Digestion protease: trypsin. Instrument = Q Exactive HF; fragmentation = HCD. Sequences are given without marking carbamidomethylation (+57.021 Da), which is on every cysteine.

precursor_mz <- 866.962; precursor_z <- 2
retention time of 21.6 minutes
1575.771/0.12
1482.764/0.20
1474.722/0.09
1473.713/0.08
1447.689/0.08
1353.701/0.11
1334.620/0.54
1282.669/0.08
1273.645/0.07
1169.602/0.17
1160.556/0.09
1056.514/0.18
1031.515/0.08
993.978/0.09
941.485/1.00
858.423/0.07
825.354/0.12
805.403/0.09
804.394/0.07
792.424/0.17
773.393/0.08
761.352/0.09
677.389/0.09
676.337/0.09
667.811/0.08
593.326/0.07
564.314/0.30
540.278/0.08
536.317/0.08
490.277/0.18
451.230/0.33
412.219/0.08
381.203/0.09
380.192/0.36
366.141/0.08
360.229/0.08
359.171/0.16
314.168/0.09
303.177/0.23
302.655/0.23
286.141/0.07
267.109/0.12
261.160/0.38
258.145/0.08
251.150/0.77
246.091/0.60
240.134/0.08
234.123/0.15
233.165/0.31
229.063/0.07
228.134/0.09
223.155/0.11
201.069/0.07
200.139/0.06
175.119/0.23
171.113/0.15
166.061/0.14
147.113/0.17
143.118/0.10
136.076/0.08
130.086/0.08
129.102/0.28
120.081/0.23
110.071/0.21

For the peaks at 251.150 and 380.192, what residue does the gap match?
The difference is 129.042, which corresponds to glutamate (E), residue mass 129.043.

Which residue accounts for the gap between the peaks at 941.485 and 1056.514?
A difference of 115.029 is observed; it matches aspartate (D), residue mass 115.027.

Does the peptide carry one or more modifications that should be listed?
Modifications to report: none.

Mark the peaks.
941.485 is y9; 251.150 is b2; 380.192 is b3; 451.230 is b4; 564.314 is b5; 175.119 is y1; 120.081 is F immonium; 110.071 is H immonium; 1482.764 is y14; 1056.514 is y10; 490.277 is y4; 1169.602 is y11; 792.424 is b7; 267.109 is int(HE); 223.155 is a2; 314.168 is int(EAL); 773.393 is y7; 1282.669 is y12; 536.317 is a5

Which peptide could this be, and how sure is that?
1. LHEALLDPAGPEPFAR - almost certain

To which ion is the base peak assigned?
m/z 941.485 corresponds to y9, i.e. the last 9 residues (PAGPEPFAR), charge 1+.

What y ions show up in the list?
y1, y4, y7, y9, y10, y11, y12 and y14.